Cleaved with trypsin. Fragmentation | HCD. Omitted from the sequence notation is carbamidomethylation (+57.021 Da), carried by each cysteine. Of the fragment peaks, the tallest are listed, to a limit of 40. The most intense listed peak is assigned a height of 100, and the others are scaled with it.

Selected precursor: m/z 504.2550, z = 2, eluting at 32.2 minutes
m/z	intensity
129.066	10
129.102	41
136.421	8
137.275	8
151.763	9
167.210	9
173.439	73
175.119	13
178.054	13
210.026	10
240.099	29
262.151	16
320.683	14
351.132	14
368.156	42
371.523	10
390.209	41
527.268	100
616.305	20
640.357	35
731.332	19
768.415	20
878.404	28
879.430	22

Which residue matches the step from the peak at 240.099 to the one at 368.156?
Peak-to-peak difference 128.057; matches glutamine (Q), residue mass 128.059.

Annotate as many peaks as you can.
y1 +R 175.119, y2 +S 262.151, y3 +Q 390.209, y4 +H 527.268, y5 +L 640.357, y5²⁺ 320.683, y6 +Q 768.415, b2 +(-17.03)-QQ 240.099, b3 +Q 368.156, b3-NH3 351.132

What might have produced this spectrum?
(-17.03)-QQQLHQSR, probability 0.99

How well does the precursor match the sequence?
From the calculated m/z, 504.2545, an error of +1.0 ppm follows.

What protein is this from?
Protein hinderin (Kiaa1328, Q6NZK5), residues 403 to 410 (not unique: other genes encoding it, 1).

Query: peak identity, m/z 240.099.
Identity of m/z 240.099: b2 - the first 2 residues (QQ), charge 1+.

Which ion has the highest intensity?
m/z 527.268 = y4; the last 4 residues (HQSR), charge 1+.